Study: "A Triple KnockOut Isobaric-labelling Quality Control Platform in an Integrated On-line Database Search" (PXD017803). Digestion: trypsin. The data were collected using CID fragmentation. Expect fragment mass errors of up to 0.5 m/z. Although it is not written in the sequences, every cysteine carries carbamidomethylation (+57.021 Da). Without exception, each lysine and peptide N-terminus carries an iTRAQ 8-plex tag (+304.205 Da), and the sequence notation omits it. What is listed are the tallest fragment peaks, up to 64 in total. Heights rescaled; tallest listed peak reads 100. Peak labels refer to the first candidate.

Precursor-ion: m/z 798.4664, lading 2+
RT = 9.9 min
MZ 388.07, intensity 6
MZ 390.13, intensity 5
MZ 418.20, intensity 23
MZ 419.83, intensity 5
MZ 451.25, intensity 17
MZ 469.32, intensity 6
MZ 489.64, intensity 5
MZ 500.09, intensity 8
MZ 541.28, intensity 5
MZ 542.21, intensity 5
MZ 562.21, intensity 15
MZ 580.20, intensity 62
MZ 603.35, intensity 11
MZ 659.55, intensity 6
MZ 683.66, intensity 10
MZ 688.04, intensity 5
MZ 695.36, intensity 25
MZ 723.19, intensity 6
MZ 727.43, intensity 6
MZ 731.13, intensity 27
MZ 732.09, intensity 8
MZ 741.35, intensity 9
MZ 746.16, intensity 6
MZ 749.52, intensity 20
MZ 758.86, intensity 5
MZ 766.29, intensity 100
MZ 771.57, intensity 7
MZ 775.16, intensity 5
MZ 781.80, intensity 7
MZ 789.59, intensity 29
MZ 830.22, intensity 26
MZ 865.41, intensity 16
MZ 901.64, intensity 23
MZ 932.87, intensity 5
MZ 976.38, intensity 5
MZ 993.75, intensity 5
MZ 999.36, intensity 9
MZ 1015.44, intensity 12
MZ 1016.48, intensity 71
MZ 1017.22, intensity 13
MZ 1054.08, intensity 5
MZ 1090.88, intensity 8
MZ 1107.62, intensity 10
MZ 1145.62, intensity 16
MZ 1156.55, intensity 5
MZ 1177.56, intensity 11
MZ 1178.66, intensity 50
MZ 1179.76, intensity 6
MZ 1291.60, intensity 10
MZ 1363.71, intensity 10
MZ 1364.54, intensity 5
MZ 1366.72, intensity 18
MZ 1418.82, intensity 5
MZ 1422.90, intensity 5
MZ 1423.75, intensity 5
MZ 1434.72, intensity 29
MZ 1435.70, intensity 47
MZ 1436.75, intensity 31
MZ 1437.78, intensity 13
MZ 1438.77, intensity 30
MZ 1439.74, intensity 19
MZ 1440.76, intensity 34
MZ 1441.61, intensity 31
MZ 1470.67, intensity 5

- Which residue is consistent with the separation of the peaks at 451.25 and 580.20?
  Subtraction gives 128.95, which matches the residue mass of glutamate (E) (129.04).

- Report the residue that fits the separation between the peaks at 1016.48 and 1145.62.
  The difference is 129.14, which corresponds to glutamate (E), residue mass 129.04.

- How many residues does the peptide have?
  A total of 9 residues.

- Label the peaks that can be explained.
  y1 +K	451.25
y2 +E	580.20
y8	1178.66
b1 +I	418.20
b3 +NA	603.35
b7	1016.48
b8 +E	1145.62
y2-H2O	562.21
y6-NH3	976.38
b5-H2O	771.57
b7-NH3	999.36
a1	390.13
precursor-H2O²⁺	789.59
y8+i	1179.76

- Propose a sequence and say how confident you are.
  INAGENIEK - 0.90